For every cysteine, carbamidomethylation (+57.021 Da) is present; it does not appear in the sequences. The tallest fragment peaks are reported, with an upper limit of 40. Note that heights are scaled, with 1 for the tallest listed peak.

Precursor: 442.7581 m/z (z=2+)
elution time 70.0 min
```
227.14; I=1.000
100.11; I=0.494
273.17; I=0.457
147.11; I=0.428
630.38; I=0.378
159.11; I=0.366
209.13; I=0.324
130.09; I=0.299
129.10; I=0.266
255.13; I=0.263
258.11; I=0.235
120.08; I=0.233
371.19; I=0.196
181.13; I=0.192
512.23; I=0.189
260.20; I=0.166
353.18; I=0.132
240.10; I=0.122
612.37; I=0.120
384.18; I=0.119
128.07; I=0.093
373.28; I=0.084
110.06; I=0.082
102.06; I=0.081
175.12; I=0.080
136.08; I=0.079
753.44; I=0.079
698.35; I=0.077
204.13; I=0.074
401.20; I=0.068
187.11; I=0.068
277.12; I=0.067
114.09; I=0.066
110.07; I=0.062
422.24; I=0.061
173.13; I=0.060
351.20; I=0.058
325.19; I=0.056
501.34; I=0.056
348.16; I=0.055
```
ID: (+26.02)-EVEQLIK (prob. 90%)
PTMs: an acetaldehyde adduct on the N-terminus; Mass error: +0.2 ppm; Source protein: Proteasome subunit alpha type-4 (PSMA4, P25789); Position in protein: 232-238; Neutral mass: 883.502 Da; Stretches of unproven order: E1-V2
Fragment assignments: 227.14 = a2+; 147.11 = y1+; 630.38 = y5+; 130.09 = y1-NH3+; 129.10 = y1-H2O+; 255.13 = b2+; 258.11 = internal EQ; 371.19 = internal EQL; 512.23 = b4+; 260.20 = y2+; 353.18 = internal EQL-H2O; 240.10 = internal EQ-H2O; 612.37 = y5-H2O+; 384.18 = b3+; 128.07 = a1+; 373.28 = y3+; 102.06 = imm E; 501.34 = y4+

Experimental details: The origin of the sample is Homo sapiens. The sample: strain: HCT116; material: cells; genotype: PSMD6-EGFP-3xFLAG knock-in (homozygous); treatment: formaldehyde cross-linking 0.2%; extract: anti-FLAG pull-down, FLAG peptide elution. Protein cleavage by trypsin. Mass spectrometer: Q Exactive. Fragmentation method: HCD.